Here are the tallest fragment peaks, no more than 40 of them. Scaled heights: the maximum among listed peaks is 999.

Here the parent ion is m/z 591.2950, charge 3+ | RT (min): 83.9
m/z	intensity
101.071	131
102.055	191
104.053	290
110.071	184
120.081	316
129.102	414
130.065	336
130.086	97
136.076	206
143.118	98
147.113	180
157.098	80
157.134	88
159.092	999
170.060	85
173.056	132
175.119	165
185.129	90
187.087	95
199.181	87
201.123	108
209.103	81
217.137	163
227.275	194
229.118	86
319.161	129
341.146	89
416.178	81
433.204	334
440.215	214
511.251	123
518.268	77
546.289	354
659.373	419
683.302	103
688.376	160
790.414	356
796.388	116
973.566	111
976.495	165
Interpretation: N(+0.98)GPAVQDLWMLLNGDK, 98%
Formula: C78H122N20O25S
Monoisotopic mass: 1770.8611 Da
Error: +1.2 ppm
Share of listed intensity explained: 64%
Cleavages seen: 11 of 15
Observed mass: 1770.863 Da
Order not fixed by the main ion series: N1-G2, P3-A4, Q6-D7, G14-D15
Peaks accounted for: 101.071: Q immonium; 104.053: M immonium; 129.102: y1-H2O; 130.086: y1-NH3; 147.113: y1; 159.092: W immonium; 173.056: b2; 201.123: DL-CO internal; 229.118: DL internal; 319.161: y3; 341.146: b4; 416.178: y4-NH3; 433.204: y4; 440.215: b5; 511.251: PAVQD internal; 546.289: y5; 659.373: y6; 683.302: b7; 790.414: y7; 796.388: b8; 976.495: y8

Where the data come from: Proteins were cut into peptides with trypsin. Frag. method: HCD.